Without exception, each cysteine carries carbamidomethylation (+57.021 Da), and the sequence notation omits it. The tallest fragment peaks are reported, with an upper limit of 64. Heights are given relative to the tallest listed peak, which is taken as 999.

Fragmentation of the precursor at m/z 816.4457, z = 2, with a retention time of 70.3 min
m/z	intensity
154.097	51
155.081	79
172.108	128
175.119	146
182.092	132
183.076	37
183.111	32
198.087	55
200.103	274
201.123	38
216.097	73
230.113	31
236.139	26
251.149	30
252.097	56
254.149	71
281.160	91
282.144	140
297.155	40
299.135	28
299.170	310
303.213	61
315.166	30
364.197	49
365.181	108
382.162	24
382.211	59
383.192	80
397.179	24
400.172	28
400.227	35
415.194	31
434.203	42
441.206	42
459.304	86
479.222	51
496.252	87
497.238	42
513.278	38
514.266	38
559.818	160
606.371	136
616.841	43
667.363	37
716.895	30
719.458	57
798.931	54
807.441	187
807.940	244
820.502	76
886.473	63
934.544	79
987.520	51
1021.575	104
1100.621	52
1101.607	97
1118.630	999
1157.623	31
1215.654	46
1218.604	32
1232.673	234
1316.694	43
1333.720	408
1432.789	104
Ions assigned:
1118.630 y10
1333.720 y12
299.170 b3
200.103 b2
807.940 precursor-NH3^2+
1232.673 y11
807.441 precursor-H2O^2+
559.818 y10^2+
175.119 y1
282.144 b3-NH3
606.371 y5
182.092 b2-H2O
172.108 a2
1021.575 y9
1432.789 y13
1101.607 y10-NH3
281.160 b3-H2O
496.252 b5-H2O
459.304 y4
383.192 b4-NH3
934.544 y8
820.502 y7
216.097 internal TN
303.213 y2
382.211 b4-H2O
719.458 y6
198.087 internal TN-H2O
1100.621 y10-H2O
1215.654 y11-NH3
616.841 y11^2+
1316.694 y12-NH3
497.238 b5-NH3
297.155 internal VTN-H2O
201.123 internal VT
514.266 b5
183.076 b2-NH3
667.363 y12^2+
183.111 internal VT-H2O
315.166 internal VTN
716.895 y13^2+
299.135 internal NPS
Leading candidate: QAVTNPSNTIFGVKR
Confidence: 0.99
Mods: none
Elemental formula: C71H118N22O22
Monoisotopic mass: 1630.8791 Da
Error: -1.4 ppm
Explained intensity: 83%
Bond coverage: 12 of 14
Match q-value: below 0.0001
Species: Ruegeria pomeroyi

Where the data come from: Organisms in this study: Alteromonas macleodii and Ruegeria pomeroyi DSS-3. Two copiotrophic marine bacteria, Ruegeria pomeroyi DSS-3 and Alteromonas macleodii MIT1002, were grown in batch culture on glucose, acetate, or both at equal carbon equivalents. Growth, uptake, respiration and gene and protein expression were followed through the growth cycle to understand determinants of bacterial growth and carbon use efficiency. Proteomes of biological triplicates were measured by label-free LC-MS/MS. Sample details: strain: DSS-3; material: cells; medium: acetate. Protein cleavage by trypsin. Recorded on Orbitrap Fusion.